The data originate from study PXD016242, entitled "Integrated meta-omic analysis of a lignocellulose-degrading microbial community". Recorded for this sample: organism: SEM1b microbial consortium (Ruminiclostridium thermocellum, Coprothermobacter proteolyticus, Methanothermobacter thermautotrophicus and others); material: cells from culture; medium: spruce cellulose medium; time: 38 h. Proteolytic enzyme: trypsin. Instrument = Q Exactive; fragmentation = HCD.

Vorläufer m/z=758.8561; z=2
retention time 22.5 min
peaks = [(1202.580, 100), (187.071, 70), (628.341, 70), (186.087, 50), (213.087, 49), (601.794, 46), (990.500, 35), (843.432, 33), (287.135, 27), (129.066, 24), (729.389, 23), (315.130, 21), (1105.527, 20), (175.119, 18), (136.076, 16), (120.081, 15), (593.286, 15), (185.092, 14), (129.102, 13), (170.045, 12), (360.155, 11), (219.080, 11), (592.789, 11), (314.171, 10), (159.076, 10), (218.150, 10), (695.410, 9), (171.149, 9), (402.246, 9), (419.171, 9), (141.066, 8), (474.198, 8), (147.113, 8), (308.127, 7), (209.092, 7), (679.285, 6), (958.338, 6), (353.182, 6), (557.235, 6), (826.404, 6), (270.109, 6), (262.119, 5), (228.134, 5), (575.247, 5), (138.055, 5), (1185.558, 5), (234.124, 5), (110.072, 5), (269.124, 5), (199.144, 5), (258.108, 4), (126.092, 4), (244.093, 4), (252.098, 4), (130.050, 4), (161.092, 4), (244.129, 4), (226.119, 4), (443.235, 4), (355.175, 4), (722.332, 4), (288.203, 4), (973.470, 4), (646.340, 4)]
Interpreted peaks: 175.12 -> y(1); 288.20 -> y(2); 402.25 -> y(3); 628.34 -> y(5); 729.39 -> y(6); 843.43 -> y(7); 990.50 -> y(8); 1105.53 -> y(9); 1202.58 -> y(10); 601.79 -> y(10)(2+); 129.07 -> b(2); 186.09 -> b(3); 315.13 -> b(4); 826.40 -> y(7)-NH3; 973.47 -> y(8)-NH3; 1185.56 -> y(10)-NH3; 592.79 -> y(10)-H2O(2+); 593.29 -> y(10)-NH3(2+); 287.14 -> a(4); 159.08 -> int. GE-CO; 185.09 -> int. PD-CO; 187.07 -> int. GE; 213.09 -> int. PD; 228.13 -> int. NI; 234.12 -> int. FN-CO; 244.09 -> int. EN; 258.11 -> int. AGE; 262.12 -> int. FN; 360.16 -> int. PDF; 474.20 -> int. PDFN; 575.25 -> int. PDFNT; 120.08 -> imm. F
Best candidate: GAGEPDFNTPENIR (99%)
Mods: none
Molecular formula: C64H97N19O24
Calculated mass: 1515.6954 Da
Share of listed intensity explained: 77%
Cleavages seen: 11 of 13
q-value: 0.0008
Residues the ladder does not order: G1-A2, P10-E11